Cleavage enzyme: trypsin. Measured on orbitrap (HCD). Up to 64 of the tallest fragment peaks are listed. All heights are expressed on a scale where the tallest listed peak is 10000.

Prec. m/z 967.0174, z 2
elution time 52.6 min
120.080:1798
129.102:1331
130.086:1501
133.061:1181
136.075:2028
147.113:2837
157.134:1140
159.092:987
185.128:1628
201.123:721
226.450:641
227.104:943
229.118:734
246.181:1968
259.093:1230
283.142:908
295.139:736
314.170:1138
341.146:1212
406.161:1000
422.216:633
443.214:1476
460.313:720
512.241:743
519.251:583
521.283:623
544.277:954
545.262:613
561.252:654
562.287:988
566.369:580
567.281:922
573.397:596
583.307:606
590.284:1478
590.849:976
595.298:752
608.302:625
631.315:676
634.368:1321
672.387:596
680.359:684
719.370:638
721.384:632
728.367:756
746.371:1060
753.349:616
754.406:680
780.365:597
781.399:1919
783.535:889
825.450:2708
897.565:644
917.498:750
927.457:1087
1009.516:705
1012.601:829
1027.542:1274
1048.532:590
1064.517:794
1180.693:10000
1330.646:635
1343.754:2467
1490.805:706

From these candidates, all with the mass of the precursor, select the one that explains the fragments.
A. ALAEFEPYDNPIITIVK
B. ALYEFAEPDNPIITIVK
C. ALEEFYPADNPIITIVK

Choice C (ALEEFYPADNPIITIVK).

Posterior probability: 0.99
Assigned peaks: 120.080 -> F immonium, 129.102 -> y(1)-H2O, 130.086 -> y(1)-NH3, 136.075 -> Y immonium, 147.113 -> y(1), 157.134 -> a(2), 185.128 -> b(2), 246.181 -> y(2), 259.093 -> int(EE), 314.170 -> b(3), 406.161 -> int(EEF), 443.214 -> b(4), 460.313 -> y(4), 562.287 -> a(5), 573.397 -> y(5), 590.284 -> b(5), 590.849 -> y(11) 2+, 608.302 -> int(PADNPI), 672.387 -> y(12) 2+, 753.349 -> b(6), 783.535 -> y(7), 897.565 -> y(8), 1012.601 -> y(9), 1180.693 -> y(11), 1343.754 -> y(12), 1490.805 -> y(13)
Probably co-isolated: NHAVVLPDADLDLAADAMVNAGFGSAGER (3+), giving 422.216 -> b(4), 519.251 -> y(5), 521.283 -> b(5), 634.368 -> b(6), 780.365 -> y(8), 1064.517 -> y(11)